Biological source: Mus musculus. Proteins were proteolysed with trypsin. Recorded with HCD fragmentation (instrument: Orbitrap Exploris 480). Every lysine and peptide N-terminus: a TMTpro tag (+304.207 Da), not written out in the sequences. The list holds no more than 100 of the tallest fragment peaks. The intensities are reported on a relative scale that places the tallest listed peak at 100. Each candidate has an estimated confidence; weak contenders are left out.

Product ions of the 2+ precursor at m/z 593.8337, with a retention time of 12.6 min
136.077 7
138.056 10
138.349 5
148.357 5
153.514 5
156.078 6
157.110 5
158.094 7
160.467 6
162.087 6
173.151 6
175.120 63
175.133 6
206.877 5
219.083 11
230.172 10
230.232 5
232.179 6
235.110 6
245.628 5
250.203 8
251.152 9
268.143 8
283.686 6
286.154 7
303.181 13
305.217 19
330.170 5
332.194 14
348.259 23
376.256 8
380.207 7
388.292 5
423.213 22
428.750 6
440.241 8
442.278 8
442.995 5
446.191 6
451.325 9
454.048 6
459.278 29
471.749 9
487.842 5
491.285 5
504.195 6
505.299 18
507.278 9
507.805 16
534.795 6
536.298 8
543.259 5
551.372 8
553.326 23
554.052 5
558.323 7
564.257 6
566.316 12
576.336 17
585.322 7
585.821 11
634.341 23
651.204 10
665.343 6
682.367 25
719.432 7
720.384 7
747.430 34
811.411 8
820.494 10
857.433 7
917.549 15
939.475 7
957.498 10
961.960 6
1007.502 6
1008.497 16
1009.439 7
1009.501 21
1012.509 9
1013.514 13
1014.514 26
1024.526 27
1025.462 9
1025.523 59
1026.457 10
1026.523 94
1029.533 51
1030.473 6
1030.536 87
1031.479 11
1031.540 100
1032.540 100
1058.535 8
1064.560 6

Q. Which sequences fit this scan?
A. AEELHQR, confident

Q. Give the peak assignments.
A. 175.120 -> y1+; 747.430 -> b4+; 682.367 -> y5+; 348.259 -> a1+; 634.341 -> b3+; 553.326 -> y4+; 423.213 -> y3-NH3+; 305.217 -> tag ion; 505.299 -> b2+; 303.181 -> y2+; 376.256 -> b1+; 440.241 -> y3+; 536.298 -> y4-NH3+; 811.411 -> y6+; 719.432 -> a4+; 286.154 -> y2-NH3+; 585.322 -> precursor-NH3++; 158.094 -> y1-NH3+; 665.343 -> y5-NH3+; 157.110 -> y1-H2O+

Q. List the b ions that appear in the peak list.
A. b1, b2, b3 and b4.

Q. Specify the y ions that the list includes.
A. y1, y2, y3, y4, y5 and y6.